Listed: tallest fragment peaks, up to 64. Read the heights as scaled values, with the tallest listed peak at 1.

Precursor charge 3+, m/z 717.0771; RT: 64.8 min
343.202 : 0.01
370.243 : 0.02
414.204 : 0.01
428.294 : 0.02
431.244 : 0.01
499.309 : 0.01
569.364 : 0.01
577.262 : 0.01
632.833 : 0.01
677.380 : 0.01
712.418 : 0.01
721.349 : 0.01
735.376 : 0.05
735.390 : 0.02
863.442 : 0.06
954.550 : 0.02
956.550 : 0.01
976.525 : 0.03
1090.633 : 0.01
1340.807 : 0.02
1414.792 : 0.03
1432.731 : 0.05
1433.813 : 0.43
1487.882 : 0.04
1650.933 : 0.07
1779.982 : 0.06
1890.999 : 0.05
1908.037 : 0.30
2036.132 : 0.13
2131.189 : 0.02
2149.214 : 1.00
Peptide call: LKQEYFVVAATLQDVIRR (high, 90%)
Error: +1.8 ppm
Explained intensity: 66%
Bond coverage: 6 of 17
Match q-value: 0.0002
Source protein: Glycogen phosphorylase, liver form (PYGL, Q0VCM4)
Taxon: Bos taurus
Neutral mass: 2148.209 Da
Residues whose order the peaks leave open: V7-R18
What each peak is: b3 370.243, y12 1340.807, y13 1487.882, y14 1650.933, y15 1779.982, y16-NH3 1890.999, y16 1908.037, y17 2036.132, parent 2149.214

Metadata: organism=Bos taurus. The sample: material: feces; setting: rewilded free-ranging herd, forest and coastal foraging; extract: microbial cell protein, in-gel tryptic digest. Digestion: trypsin. Spectrometer: timsTOF Pro.